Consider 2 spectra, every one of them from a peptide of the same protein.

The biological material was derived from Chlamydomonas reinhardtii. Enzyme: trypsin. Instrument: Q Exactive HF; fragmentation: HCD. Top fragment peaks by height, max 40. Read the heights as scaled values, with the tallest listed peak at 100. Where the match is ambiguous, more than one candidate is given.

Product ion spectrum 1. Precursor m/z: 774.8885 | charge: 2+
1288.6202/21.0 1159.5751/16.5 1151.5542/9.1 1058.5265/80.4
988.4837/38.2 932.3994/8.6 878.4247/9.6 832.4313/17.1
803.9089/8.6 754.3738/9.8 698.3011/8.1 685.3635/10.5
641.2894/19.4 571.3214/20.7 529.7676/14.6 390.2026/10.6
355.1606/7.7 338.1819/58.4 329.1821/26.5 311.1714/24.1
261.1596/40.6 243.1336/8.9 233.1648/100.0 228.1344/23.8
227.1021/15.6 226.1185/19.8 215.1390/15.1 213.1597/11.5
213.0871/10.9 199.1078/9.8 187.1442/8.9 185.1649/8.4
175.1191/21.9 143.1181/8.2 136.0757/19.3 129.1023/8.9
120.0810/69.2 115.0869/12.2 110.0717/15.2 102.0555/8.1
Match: FIETPEFNPEAVR, 99%
Ions assigned: 233.1648 = a2 | 1058.5265 = y9 | 120.0810 = imm F | 261.1596 = b2 | 175.1191 = y1 | 1288.6202 = y11 | 571.3214 = y5 | 832.4313 = y7 | 1159.5751 = y10 | 227.1021 = int PE | 215.1390 = int IE-CO | 529.7676 = y9++ | 390.2026 = b3 | 685.3635 = y6 | 199.1078 = int TP | 243.1336 = int IE | 102.0555 = imm E

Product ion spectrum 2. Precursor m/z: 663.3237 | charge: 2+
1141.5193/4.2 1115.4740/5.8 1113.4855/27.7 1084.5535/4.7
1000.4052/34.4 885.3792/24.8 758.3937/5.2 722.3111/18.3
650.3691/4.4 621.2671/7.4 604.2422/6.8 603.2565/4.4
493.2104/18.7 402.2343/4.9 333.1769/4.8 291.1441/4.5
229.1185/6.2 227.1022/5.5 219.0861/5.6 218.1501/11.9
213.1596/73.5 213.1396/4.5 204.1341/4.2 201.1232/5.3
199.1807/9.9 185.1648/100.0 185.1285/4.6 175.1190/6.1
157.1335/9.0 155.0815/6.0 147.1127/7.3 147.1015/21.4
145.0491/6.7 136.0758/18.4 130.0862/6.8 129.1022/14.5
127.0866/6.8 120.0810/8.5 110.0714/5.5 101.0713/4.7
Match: VLLDYTQC(+57.02)DAK, 99%
Ions assigned: 185.1648 = a2 | 213.1596 = b2 | 1000.4052 = y8 | 1113.4855 = y9 | 885.3792 = y7 | 493.2104 = y4 | 136.0758 = imm Y | 722.3111 = y6 | 129.1022 = y1-H2O | 218.1501 = y2 | 621.2671 = y5 | 147.1127 = y1 | 604.2422 = y5-NH3 | 130.0862 = y1-NH3 | 229.1185 = int LD | 201.1232 = y2-NH3 | 333.1769 = y3 | 101.0713 = imm Q | 603.2565 = y5-H2O

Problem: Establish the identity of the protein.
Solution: IQ motif and ubiquitin-like domain-containing protein (CHLRE_12g502000v5, A0A2K3D359).

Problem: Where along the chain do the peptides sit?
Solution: VLLDYTQCDAK (304-314), FIETPEFNPEAVR (637-649).

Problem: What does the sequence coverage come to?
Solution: Coverage: 24 of 682 residues, 4%.